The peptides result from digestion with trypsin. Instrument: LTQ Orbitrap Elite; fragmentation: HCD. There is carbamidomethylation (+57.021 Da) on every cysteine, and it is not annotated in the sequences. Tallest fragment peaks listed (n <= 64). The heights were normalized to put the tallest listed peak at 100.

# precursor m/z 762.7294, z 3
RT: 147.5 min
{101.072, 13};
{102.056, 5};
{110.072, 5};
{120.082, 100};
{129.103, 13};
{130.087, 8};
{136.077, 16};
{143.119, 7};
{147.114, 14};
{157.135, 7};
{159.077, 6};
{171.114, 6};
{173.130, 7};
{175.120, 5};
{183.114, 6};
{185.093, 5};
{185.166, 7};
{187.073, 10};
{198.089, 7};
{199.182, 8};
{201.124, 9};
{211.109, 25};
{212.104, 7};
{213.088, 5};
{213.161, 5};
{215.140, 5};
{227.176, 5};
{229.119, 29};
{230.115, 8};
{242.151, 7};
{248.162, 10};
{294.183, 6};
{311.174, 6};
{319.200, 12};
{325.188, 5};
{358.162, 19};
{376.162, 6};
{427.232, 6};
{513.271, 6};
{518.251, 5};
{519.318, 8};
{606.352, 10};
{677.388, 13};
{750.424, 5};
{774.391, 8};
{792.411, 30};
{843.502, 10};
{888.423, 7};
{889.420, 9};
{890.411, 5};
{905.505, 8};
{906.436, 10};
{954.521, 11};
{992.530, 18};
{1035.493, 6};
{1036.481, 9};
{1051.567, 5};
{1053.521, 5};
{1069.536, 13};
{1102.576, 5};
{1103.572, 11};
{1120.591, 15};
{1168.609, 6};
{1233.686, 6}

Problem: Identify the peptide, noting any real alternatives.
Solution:
  QTITSFNNFIQSIDASSLATK | 0.99

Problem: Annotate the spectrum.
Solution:
| m/z | ion |
|---|---|
| 101.07 | a1 |
| 120.08 | immonium F |
| 129.10 | y1-H2O |
| 130.09 | y1-NH3 |
| 147.11 | y1 |
| 159.08 | internal AS |
| 173.13 | internal SI-CO |
| 183.11 | internal SI-H2O |
| 187.07 | internal DA |
| 201.12 | internal SI |
| 212.10 | b2-H2O |
| 213.09 | b2-NH3 |
| 215.14 | internal TI |
| 229.12 | internal ID |
| 230.12 | b2 |
| 242.15 | internal IQ |
| 248.16 | y2 |
| 319.20 | y3 |
| 325.19 | b3-H2O |
| 376.16 | internal FNN |
| 513.27 | b5-H2O |
| 519.32 | y5 |
| 606.35 | y6 |
| 677.39 | y7 |
| 774.39 | b7-H2O |
| 792.41 | y8 |
| 888.42 | b8-H2O |
| 905.51 | y9 |
| 906.44 | b8 |
| 992.53 | y10 |
| 1035.49 | b9-H2O |
| 1036.48 | b9-NH3 |
| 1102.58 | y11-H2O |
| 1103.57 | y11-NH3 |
| 1120.59 | y11 |
| 1233.69 | y12 |

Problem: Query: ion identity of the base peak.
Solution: mz=120.082; ion=immonium F; description=the immonium ion of phenylalanine

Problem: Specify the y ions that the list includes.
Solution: y1, y2, y3, y5, y6, y7, y8, y9, y10, y11 and y12.